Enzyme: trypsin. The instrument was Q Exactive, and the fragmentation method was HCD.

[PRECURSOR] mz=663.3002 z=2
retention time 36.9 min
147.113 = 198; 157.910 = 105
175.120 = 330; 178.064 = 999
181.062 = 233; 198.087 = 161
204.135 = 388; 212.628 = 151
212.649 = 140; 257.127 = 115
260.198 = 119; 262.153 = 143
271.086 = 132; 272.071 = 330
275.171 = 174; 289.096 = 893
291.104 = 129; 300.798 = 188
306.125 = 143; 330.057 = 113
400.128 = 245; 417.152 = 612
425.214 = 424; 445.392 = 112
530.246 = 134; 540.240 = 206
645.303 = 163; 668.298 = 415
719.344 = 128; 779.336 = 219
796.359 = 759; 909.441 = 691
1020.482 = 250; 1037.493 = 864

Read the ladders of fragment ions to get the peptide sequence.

Neutral precursor mass: 1324.586 Da, from m/z 663.3002 at charge 2+.

y series, read from the C-terminus, starting from water plus a proton (19.018):
y1 175.120: +156.102 = R
y2 262.153: +87.033 = S
y3 425.214: +163.061 = Y
y4 540.240: +115.026 = D
y5 668.298: +128.058 = Q
y6 796.359: +128.061 = Q
y7 909.441: +113.082 = L/I
y8 1037.493: +128.052 = Q
Gap between the last y ion and the whole peptide (MH+): 288.10 = a gap, perhaps C(+57.02) + Q

b series read N-terminus first; origin at a proton (1.007):
b2 289.096: +288.089 = a gap, perhaps C(+57.02) + Q
b3 417.152: +128.056 = Q
b4 530.246: +113.094 = L/I

Reading, N- to C-terminus: [288.089]QLQQDYSR (unresolved stretches are given as masses). L = Leu or Ile.

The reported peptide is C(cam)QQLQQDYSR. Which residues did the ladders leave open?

- C(cam)Q: calculated 288.089, observed 288.089
Whole peptide: calculated 1324.583 Da, measured 1324.586.

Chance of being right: 99%
Annotation:
ion	m/z
y1	175.120
y2	262.153
b2-H2O	271.086
b2-NH3	272.071
b2	289.096
b3-NH3	400.128
b3	417.152
y3	425.214
b4	530.246
y4	540.240
y5	668.298
y6-NH3	779.336
y6	796.359
y7	909.441
y8-NH3	1020.482
y8	1037.493